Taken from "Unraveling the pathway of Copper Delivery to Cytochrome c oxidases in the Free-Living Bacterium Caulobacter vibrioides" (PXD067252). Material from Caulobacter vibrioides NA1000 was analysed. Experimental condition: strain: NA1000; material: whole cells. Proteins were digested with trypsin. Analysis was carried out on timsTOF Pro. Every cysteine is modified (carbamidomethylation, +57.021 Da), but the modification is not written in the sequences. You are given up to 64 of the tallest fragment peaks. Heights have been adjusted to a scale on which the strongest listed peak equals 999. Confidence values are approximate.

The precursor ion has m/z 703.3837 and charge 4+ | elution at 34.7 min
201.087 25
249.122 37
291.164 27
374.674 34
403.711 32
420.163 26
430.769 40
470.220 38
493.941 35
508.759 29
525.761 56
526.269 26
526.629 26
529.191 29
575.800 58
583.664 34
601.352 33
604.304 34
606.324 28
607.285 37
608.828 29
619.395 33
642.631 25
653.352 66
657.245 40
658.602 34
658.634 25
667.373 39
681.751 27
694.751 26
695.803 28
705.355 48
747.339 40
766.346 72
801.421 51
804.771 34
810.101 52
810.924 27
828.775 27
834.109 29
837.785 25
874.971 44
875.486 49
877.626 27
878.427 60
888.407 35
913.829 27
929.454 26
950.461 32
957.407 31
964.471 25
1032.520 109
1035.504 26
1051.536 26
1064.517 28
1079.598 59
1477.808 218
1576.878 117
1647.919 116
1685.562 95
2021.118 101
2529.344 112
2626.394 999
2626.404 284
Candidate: AIPTGVDHGTITAVSGGRPYEITTLRK
Confidence: 90%
Molecular formula: C123H204N36O39 | Monoisotopic mass: 2809.5086 Da | Precursor mass error: -1.0 ppm | Protein: Poly(A) polymerase/tRNA-nucleotidyltransferase (CCNA_00413, A0A0H3C6S6) | Organism: Caulobacter vibrioides | Order not fixed by the main ion series: G5-I11, S15-G16, G17-Y20, E21-K27
Matched peaks: y7(2+) = 430.77; y11(2+) = 667.37; y13 = 1477.81; y14 = 1576.88; y15 = 1647.92; y16(2+) = 874.97; y16(3+) = 583.66; y23(3+) = 810.10; y24 = 2529.34; y25 = 2626.39; y26(3+) = 913.83; b13-H2O(2+) = 608.83; int. PTGVD = 470.22; int. PTGVDH = 607.29